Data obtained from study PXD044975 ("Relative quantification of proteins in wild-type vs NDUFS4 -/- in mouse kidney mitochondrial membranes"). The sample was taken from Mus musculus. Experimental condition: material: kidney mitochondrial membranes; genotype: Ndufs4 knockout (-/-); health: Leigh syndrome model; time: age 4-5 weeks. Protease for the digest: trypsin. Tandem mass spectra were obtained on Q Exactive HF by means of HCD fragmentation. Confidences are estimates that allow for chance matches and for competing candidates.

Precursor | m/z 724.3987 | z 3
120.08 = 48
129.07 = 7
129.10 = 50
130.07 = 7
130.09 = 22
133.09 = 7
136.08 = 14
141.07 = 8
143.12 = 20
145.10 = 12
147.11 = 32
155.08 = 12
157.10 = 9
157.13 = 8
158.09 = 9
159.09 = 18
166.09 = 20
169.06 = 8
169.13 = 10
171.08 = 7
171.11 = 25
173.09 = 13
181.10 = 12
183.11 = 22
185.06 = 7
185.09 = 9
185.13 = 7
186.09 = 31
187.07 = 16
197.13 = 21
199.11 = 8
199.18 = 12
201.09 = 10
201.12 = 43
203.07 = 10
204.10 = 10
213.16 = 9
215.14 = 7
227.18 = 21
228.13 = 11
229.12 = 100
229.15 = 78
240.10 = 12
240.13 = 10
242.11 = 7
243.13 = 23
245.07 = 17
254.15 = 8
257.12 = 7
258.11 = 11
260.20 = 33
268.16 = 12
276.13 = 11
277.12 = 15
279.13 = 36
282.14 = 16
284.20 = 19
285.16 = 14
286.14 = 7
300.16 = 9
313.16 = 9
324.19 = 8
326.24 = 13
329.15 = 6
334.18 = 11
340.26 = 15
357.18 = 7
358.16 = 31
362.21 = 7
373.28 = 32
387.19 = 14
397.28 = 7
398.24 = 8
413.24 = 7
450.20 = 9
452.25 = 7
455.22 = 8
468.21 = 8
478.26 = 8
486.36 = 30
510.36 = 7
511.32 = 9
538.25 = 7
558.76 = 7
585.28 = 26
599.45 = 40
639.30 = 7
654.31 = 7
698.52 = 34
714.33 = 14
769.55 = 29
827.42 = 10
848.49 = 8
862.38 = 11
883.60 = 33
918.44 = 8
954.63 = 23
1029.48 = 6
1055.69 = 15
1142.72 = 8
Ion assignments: 147.11 y1 +K | 260.20 y2 +L | 373.28 y3 +L | 486.36 y4 +L | 599.45 y5 +L | 698.52 y6 +V | 769.55 y7 +A | 883.60 y8 +N | 954.63 y9 +A | 1055.69 y10 +T | 1142.72 y11 +S | 229.12 b2 +LD | 358.16 b3 +E | 455.22 b4 +P | 714.33 b7 +TTG | 827.42 b8 +L | 1029.48 b10 +DS | 129.10 y1-H2O | 130.09 y1-NH3 | 538.25 b5-H2O | 639.30 b6-H2O | 201.12 a2 | 257.12 int ANA | 282.14 int PTT-H2O | 284.20 int AVL | 285.16 int NAV | 286.14 int GLD | 300.16 int PTT | 326.24 int VLL | 340.26 int LLL | 357.18 int PTTG | 387.19 int TGLD | 397.28 int AVLL | 398.24 int NAVL | 585.28 int PTTGLD
Peptide: LDEPTTGLDSSTANAVLLLLK
P(correct): 99%
Modified residues: none; Elemental formula: C95H163N23O34; Error: +0.5 ppm; Backbone bonds with an ion: 16 of 20; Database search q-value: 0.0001; From protein: Broad substrate specificity ATP-binding cassette transporter ABCG2 (Abcg2, Q7TMS5); Measured neutral mass: 2170.174 Da; Termini: one end was not made by the enzyme